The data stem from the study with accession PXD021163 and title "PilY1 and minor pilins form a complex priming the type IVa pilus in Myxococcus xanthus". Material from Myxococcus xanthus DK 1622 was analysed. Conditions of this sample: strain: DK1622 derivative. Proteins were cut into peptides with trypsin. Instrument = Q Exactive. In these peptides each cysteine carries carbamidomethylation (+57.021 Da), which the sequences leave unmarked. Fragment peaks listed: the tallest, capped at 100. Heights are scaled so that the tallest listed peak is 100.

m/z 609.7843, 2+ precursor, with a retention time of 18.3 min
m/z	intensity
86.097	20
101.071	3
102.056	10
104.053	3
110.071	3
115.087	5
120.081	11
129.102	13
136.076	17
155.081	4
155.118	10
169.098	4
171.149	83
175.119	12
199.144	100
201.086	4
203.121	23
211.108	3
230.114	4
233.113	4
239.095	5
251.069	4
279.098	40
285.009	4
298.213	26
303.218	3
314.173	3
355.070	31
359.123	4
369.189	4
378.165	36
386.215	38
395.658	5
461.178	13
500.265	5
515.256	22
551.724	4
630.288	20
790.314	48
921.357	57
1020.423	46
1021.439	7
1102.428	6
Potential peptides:
- VVVMCDEPGGR: very high
PTMs: only the fixed ones | Chemical formula: C49H83N15O17S2 | Calculated monoisotopic mass: 1217.5533 Da | Precursor mass error: +0.6 ppm | Intensity explained: 64% | Backbone bonds with an ion: 7 of 10
Marked peaks: 102.056 is immonium E, 104.053 is immonium M, 155.081 is int. PG, 171.149 is a2, 175.119 is y1, 199.144 is b2, 298.213 is b3, 369.189 is y4-NH3, 386.215 is y4, 395.658 is y7++, 461.178 is y8++, 515.256 is y5, 630.288 is y6, 790.314 is y7, 921.357 is y8, 1020.423 is y9